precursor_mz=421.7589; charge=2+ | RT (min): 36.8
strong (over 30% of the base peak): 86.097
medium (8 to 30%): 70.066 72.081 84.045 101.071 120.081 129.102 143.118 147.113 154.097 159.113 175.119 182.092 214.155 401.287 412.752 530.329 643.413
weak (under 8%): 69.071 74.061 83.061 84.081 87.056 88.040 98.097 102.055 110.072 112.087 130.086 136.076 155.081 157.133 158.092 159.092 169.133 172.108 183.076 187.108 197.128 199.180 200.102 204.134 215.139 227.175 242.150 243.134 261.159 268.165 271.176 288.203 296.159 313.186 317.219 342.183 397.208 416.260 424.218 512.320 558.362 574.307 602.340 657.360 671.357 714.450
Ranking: {"QAIELLR": "95%"}
PTMs: none; Monoisotopic mass: 841.5022 Da; Error: +1.3 ppm; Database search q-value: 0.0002; Measured neutral mass: 841.503 Da; Order not fixed by the main ion series: none
Ions assigned: 84.045 imm(E-H2O) | 86.097 imm(L/I) | 101.071 a1 | 102.055 imm(E) | 112.087 imm(R-NH3) | 158.092 y1-NH3 | 172.108 a2 | 175.119 y1 | 182.092 b2-H2O | 183.076 b2-NH3 | 199.180 int(LL-CO) | 200.102 b2 | 215.139 int(IE-CO) | 227.175 int(LL) | 243.134 int(IE) | 271.176 y2-NH3 | 288.203 y2 | 296.159 b3-NH3 | 313.186 b3 | 401.287 y3 | 412.752 precursor-H2O^2 | 424.218 b4-H2O | 512.320 y4-H2O | 530.329 y4 | 643.413 y5 | 714.450 y6

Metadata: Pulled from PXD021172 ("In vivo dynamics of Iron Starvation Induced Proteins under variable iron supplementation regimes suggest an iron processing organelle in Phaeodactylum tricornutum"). Sample from Phaeodactylum tricornutum. Recorded for this sample: material: cells. The protein sample was treated with trypsin for digestion. Instrument: Q Exactive Plus.